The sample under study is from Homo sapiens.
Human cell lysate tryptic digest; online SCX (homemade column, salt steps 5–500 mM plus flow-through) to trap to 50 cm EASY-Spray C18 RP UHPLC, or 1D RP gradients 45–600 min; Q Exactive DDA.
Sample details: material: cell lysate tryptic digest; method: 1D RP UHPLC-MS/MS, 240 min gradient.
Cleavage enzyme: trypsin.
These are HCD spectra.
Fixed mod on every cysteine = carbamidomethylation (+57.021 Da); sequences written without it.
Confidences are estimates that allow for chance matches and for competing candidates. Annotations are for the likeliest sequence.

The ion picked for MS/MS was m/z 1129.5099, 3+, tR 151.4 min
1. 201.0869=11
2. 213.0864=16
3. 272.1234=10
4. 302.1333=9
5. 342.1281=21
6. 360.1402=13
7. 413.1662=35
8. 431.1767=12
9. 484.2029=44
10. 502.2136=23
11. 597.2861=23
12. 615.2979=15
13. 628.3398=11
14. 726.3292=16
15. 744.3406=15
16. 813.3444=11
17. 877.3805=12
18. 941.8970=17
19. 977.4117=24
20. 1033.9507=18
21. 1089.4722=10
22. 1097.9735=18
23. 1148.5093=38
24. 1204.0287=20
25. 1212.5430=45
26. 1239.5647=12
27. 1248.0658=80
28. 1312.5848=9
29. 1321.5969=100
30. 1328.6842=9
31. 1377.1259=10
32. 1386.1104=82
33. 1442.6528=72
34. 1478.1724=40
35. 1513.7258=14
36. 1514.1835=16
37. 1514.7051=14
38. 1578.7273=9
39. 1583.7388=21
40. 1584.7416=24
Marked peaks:
ion	m/z
y13++	813.3444
y14++ +Q	877.3805
y15++ +E	941.8970
y16++ +A	977.4117
y17++ +L	1033.9507
y18++ +Q	1097.9735
y19++ +T	1148.5093
y20++ +Q	1212.5430
y21++ +A	1248.0658
y22++ +F	1321.5969
y23++ +E	1386.1104
y24++ +L	1442.6528
y25++ +A	1478.1724
b3 +ETE	360.1402
b4 +A	431.1767
b5 +A	502.2136
b6 +L	615.2979
b7 +E	744.3406
y18-NH3++	1089.4722
y20-NH3++	1204.0287
y22-H2O++	1312.5848
y23-H2O++	1377.1259
b2-H2O	213.0864
b3-H2O	342.1281
b4-H2O	413.1662
b5-H2O	484.2029
b6-H2O	597.2861
b7-H2O	726.3292
internal EA	201.0869
internal EAA	272.1234
internal TEA	302.1333
Potential peptides:
#1 ETEAALEFAQTQLAEQGEESRECLTEMER picked at isotope +1, 90%
PTMs: only the fixed ones
Elemental formula: C138H221N39O56S2
Calculated monoisotopic mass: 3384.5086 Da
Intensity explained: 87%
Backbone bonds with an ion: 14 of 28
From protein: Glucose-induced degradation protein 8 homolog (GID8, Q9NWU2)
Species: Homo sapiens
Precursor neutral mass: 3385.508 Da (M+1 peak)
Order not fixed by the main ion series: E1-E3, G17-R29